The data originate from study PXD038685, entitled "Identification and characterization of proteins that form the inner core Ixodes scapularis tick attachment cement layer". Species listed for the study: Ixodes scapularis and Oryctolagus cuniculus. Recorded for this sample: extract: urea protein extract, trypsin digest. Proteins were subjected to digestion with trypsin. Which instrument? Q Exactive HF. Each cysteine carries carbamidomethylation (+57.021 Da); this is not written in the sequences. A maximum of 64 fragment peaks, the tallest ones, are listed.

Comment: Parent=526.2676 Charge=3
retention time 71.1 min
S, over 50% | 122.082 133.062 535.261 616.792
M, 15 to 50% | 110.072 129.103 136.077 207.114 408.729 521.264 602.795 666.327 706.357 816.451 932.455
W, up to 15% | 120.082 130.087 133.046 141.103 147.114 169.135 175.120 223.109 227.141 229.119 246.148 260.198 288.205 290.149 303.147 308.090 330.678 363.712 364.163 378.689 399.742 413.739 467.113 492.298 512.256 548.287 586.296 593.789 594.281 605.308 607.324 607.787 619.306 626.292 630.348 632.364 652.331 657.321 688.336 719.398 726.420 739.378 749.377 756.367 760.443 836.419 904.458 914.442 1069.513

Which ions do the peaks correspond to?
- y_1, 133.062
- y_2, 246.148
- b_4, 548.287
- b_5, 605.308
- b_6, 706.357
- b_8, 932.455
- b_9, 1069.513
- b_9 2+, 535.261
- b_10 2+, 616.792
- b_11 2+, 666.327
- y_2-NH3, 229.119
- y_6-H2O, 756.367
- y_6-H2O 2+, 378.689
- b_2-NH3, 303.147
- b_8-H2O, 914.442
- b_10-H2O 2+, 607.787
- b_11-H2O 2+, 657.321
- a_8, 904.458
- internal-PEH, 364.163
- internal-PEHYVI, 739.378
- imm(H), 110.072
- imm(Y), 136.077

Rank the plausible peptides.
YRLDGTPEHYVIN - 0.99

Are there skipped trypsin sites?
n = 1; after R2.

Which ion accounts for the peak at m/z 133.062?
That's y_1 at m/z 133.062, in other words the last residue (N), charge 1+.